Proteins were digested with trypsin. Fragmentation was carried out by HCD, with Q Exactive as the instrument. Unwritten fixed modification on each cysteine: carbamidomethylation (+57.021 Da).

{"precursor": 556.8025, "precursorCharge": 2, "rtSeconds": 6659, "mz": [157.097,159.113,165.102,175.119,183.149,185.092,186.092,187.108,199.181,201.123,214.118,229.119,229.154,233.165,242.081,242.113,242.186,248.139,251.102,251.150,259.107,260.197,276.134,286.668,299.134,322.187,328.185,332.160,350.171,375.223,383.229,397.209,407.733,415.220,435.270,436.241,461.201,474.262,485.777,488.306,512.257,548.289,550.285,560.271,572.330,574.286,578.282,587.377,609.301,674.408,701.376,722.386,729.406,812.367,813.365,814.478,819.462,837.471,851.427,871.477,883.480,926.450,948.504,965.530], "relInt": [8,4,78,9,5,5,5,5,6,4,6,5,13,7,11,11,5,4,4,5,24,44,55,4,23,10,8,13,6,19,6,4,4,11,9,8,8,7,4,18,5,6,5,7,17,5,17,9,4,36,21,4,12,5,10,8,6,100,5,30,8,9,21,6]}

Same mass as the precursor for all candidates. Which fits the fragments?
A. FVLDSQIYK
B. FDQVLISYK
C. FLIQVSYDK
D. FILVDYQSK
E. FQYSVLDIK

FQYSVLDIK, listed as E. Count the b and y ions that match: 1 for A, 2 for B, 1 for C, 1 for D and 8 for E.

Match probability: 99%
Assigned peaks:
159.113: internal-SV-CO
187.108: internal-SV
201.123: internal-LD-CO
229.119: internal-LD
242.186: y2-H2O
248.139: a2
251.102: internal-YS
259.107: b2-NH3
260.197: y2
276.134: b2
328.185: internal-VLD
332.160: internal-YSV-H2O
350.171: internal-YSV
375.223: y3
415.220: internal-SVLD
474.262: y8-H2O++
488.306: y4
548.289: precursor-NH3++
587.377: y5
674.408: y6
819.462: y7-H2O
837.471: y7
948.504: y8-NH3
965.530: y8